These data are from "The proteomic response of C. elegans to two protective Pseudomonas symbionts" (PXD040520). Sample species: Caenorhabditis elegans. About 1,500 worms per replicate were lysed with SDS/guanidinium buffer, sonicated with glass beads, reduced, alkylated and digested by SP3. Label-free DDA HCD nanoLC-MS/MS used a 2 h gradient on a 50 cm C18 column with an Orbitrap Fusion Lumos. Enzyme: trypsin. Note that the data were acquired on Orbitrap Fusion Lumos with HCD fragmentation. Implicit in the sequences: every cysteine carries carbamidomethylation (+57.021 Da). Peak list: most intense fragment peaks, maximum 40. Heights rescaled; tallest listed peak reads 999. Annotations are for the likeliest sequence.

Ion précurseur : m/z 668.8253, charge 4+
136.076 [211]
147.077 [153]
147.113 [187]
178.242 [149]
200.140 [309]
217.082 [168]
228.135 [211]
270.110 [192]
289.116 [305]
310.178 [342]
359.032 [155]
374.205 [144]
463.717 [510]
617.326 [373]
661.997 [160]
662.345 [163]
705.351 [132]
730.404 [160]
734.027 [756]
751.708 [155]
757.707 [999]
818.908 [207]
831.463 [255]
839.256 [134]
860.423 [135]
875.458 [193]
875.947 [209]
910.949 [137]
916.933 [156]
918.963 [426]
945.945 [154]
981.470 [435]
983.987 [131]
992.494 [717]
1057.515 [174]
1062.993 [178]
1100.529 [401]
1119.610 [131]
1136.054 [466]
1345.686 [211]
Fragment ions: 147.113 = y1 +K; 310.178 = y2 +Y; 463.717 = y7^2; 818.908 = y14^2; 918.963 = y16^2 +SI; 992.494 = y17^2 +F; 661.997 = y17^3; 1100.529 = y19^2 +SE; 734.027 = y19^3; 1136.054 = y20^2 +A; 757.707 = y20^3; 289.116 = b3 +SSN; 983.987 = y17-17^2; 147.077 = a2; 200.140 = internal NI-28; 217.082 = internal SE; 228.135 = internal NI; 136.076 = imm Y
Suggested sequence: SSNIASEFSIGRPATIDDRTDEYK
Probability correct: 90%
Modified residues: none; Mass error: -0.2 ppm; Bond coverage: 9 of 23; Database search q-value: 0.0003; Source protein: Protein F37C4.5 (F37C4.5, O44400); Protein's organism: Caenorhabditis elegans